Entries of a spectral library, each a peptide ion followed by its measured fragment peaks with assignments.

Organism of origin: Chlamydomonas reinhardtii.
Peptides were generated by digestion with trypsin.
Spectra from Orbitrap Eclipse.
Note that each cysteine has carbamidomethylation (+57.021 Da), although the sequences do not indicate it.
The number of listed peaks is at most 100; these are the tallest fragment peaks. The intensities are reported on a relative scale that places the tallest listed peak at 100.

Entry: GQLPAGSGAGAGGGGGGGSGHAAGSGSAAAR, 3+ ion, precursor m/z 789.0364
169.061	9	b2-17
169.097	3	int PA
173.642	1	?
175.119	2	y1
178.694	1	?
181.515	9	?
186.087	46	b2
226.119	3	int PAG
236.279	1	?
243.145	1	?
282.182	1	int LPA
285.156	1	?
295.140	2	?
299.171	21	b3
313.150	4	int PAGS
317.192	1	y3
338.460	1	?
352.161	1	?
354.331	1	?
379.198	1	b4-17
401.178	2	?
416.114	1	?
422.238	1	?
441.209	4	int PAGSGA
467.262	2	b5
480.220	2	?
498.232	3	y12-17(2+)
530.923	1	?
532.285	3	y6
551.258	2	?
575.448	2	?
578.774	1	y14(2+)
584.511	1	?
611.315	4	b7
611.773	2	?
625.269	4	?
657.878	1	?
661.290	2	?
664.309	2	y17(2+)
664.811	2	y17(2+) 13C
676.337	12	y8
682.311	2	?
683.646	8	?
689.649	100	y28(3+)
689.685	1	?
692.818	2	y18(2+)
721.333	5	y19(2+)
727.344	23	y29(3+)
739.374	3	b9
740.835	2	y20-18(2+)
747.374	14	y9
749.840	14	y20(2+)
753.967	1	?
777.363	3	?
783.034	4	p-18(3+)
783.365	8	p-17(3+)
785.358	6	y21(2+)
813.869	22	y22(2+)
818.411	13	y10
822.521	2	?
849.388	5	y23(2+)
849.890	7	y23(2+) 13C
866.376	1	?
867.432	2	b11
877.898	15	y24(2+)
921.414	12	y25(2+)
941.422	3	?
949.925	25	y26(2+)
955.466	2	y11
985.444	7	y27(2+)
985.945	12	y27(2+) 13C
987.070	2	?
1012.491	2	y12
1016.459	2	?
1024.964	4	b28(2+)
1033.970	76	y28(2+)
1090.511	5	y29(2+)
1112.470	2	?
1156.549	2	y14
1173.553	2	?
1191.622	1	?
1213.566	2	y15
1249.530	2	?
1327.612	3	y17
1423.975	1	?
1441.653	3	y19
1498.671	4	y20
1600.070	1	?
1626.728	2	y22
How sure: 0.99